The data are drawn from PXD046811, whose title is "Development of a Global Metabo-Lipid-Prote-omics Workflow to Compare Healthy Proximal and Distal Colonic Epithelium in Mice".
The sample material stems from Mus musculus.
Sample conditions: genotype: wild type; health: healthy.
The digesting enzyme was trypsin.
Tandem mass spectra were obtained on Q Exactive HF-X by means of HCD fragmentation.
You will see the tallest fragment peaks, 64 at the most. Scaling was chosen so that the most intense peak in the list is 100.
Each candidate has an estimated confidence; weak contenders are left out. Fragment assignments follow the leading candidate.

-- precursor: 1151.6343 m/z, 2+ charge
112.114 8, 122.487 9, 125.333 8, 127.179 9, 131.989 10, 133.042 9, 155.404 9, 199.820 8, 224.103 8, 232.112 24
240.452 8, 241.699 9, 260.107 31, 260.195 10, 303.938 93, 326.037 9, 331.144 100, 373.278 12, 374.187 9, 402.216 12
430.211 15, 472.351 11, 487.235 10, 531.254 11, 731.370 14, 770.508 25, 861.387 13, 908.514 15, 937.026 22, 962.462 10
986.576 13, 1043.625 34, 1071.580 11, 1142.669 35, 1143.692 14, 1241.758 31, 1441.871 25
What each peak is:
260.195	y(2)
373.278	y(3)
472.351	y(4)
770.508	y(7)
1043.625	y(9)
1142.669	y(10)
1241.758	y(11)
1441.871	y(13)
908.514	y(17)^2
937.026	y(18)^2
986.576	y(19)^2
260.107	b(2)
331.144	b(3)
430.211	b(4)
487.235	b(5)
861.387	b(9)
133.042	a(1)
232.112	a(2)
402.216	a(4)
Interpretation: C(+57.02)VAVGPGGYTVVVC(+57.02)IGQIVLLK
Certainty: 99%
Other candidates: none found
Formula: C104H176N26O28S2 | Calculated mass: 2301.2589 Da | Bond coverage: 12 of 21 | Observed mass: 2301.254 Da | Order not shown by the fragments: C1-V2, P6-Y9, T10-V11, C14-I15, G16-I18, L21-K22